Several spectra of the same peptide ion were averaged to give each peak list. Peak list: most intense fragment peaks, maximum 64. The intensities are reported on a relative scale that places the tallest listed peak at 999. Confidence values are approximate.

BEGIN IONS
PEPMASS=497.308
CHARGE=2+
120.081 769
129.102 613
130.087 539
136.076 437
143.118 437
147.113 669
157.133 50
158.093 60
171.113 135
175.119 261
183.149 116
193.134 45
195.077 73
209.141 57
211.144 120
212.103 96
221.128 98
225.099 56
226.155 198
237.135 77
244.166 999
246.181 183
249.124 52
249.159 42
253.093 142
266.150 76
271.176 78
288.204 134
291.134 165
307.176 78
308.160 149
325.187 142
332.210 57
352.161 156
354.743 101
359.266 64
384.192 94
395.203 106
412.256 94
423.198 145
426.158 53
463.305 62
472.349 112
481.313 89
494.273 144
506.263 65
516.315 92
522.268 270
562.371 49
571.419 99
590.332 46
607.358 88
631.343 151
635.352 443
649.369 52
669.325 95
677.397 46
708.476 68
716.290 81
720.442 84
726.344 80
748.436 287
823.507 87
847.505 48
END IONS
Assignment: GLDHVLLVK
Confidence: 99%
Lower-ranked matches: n/a
Modifications: none; Molecular formula: C46H80N12O12; Share of listed intensity explained: 48%; Bond coverage: 7 of 8; From protein: 2-methylcitrate dehydratase (prpD, P77243); Organism: Escherichia coli; Residues whose order the peaks leave open: G1-L2
Matched peaks: 147.113: y1 | 246.181: y2 | 359.266: y3 | 472.349: y4 | 571.419: y5 | 708.476: y6 | 354.743: y6++ | 823.507: y7 | 412.256: y7++ | 171.113: b2 | 423.198: b4 | 212.103: b4++ | 522.268: b5 | 635.352: b6 | 748.436: b7 | 847.505: b8 | 129.102: y1-H2O | 130.087: y1-NH3 | 143.118: a2 | 395.203: a4 | 494.273: a5 | 607.358: a6 | 720.442: a7 | 352.161: DHV internal | 463.305: HVLL internal

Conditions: Sample species: Escherichia coli. Peptide fragmentation: HCD.